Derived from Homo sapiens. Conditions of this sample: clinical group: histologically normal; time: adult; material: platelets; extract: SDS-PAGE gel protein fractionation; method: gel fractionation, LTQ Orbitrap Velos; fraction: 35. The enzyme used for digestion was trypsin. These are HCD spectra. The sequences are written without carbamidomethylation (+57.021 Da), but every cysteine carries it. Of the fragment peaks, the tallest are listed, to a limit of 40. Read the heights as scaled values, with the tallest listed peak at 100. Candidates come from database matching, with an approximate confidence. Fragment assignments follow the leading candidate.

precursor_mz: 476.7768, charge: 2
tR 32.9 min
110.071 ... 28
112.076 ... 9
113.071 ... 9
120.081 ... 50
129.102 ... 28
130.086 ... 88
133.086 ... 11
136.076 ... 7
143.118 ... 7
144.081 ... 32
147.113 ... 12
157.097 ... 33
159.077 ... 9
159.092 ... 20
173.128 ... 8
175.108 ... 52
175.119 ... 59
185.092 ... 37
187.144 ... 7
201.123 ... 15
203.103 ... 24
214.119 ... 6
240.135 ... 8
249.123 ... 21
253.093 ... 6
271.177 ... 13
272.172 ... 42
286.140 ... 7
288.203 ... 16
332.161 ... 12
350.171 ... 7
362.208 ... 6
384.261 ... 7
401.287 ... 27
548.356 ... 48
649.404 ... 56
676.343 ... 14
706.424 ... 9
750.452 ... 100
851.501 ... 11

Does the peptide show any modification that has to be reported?
Nope.

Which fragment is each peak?
175.119,y1
288.203,y2
401.287,y3
548.356,y4
649.404,y5
750.452,y6
851.501,y7
203.103,b2
271.177,y2-17
384.261,y3-17
185.092,b2-18
286.140,b3-18
175.108,a2
249.123,int TF
332.161,int TTF-18
350.171,int TTF
362.208,int TFL
120.081,F immonium

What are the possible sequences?
- TTTTFLLR | 99%

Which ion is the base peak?
m/z 750.452 is due to y6, that is, the last 6 residues (TTFLLR), charge 1+.

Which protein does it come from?
DENN domain-containing protein 3 (DENND3, A2RUS2), residues 770 to 777.

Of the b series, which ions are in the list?
b2.